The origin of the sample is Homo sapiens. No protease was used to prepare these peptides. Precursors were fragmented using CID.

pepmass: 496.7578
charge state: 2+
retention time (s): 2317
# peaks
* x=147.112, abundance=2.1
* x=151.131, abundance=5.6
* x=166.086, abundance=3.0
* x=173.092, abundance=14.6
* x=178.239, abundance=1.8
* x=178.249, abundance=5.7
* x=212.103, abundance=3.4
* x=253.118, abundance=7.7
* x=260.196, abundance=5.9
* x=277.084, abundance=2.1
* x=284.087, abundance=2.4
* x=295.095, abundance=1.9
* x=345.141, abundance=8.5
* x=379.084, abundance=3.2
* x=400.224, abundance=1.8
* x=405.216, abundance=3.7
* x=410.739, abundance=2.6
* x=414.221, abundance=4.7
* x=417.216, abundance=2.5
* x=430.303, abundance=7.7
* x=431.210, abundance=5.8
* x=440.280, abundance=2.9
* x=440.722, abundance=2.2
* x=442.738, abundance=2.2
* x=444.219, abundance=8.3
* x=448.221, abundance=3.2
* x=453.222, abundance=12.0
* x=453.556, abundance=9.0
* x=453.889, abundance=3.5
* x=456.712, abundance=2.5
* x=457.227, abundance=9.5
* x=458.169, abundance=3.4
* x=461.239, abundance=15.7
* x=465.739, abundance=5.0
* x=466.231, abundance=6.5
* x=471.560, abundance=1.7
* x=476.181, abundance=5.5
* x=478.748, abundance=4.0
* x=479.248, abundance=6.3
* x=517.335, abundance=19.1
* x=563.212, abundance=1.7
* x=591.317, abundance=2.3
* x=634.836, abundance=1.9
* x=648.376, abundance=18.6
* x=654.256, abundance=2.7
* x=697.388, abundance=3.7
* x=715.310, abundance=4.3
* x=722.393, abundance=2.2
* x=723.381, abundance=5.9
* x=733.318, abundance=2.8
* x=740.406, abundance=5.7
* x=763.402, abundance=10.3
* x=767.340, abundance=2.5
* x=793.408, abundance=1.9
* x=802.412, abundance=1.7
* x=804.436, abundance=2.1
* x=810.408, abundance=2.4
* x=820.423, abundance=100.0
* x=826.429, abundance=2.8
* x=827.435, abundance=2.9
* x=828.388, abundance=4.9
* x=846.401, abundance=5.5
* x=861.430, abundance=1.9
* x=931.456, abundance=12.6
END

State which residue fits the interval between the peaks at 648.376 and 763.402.
It works out to 115.026, which fits aspartate (D) (residue mass 115.027).

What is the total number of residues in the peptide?
A total of 10 residues.

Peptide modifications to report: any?
No, nothing to report.

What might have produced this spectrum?
ATGDMSGLLK
Conf.: firm, 99%
Could also be: none

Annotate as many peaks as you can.
y8 (820.423); y5 (517.335); y6 (648.376); y9^2 (461.239); b2 (173.092); y7 (763.402); b4 (345.141); y4 (430.303); y2 (260.196); b9 (846.401); b5 (476.181); b9-H2O (828.388); b8-H2O (715.310); b5-H2O (458.169); b3-H2O (212.103); b8 (733.318); y1 (147.112); b6 (563.212); y8-H2O (802.412)

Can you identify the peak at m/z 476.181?
Peak m/z 476.181 -> b5: the first 5 residues (ATGDM), charge 1+.

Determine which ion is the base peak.
The ion y8 accounts for m/z 820.423: the last 8 residues (GDMSGLLK), charge 1+.